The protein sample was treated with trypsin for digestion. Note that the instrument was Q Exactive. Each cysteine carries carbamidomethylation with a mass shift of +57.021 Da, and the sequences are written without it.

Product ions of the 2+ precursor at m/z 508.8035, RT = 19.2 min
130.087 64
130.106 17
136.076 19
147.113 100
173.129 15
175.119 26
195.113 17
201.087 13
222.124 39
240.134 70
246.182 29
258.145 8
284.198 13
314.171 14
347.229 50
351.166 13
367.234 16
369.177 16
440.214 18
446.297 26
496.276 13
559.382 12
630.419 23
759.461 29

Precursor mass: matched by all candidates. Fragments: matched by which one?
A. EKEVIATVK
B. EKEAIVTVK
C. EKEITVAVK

Final answer: B, EKEAIVTVK. The matched b and y ions number 6 for A, 8 for B and 5 for C.

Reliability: 99%
Fragment matches: 130.087 y1-NH3; 147.113 y1; 201.087 internal-EA; 240.134 b2-H2O; 246.182 y2; 258.145 b2; 284.198 internal-AIV; 314.171 internal-EAI; 347.229 y3; 369.177 b3-H2O; 440.214 b4-H2O; 446.297 y4; 559.382 y5; 630.419 y6; 759.461 y7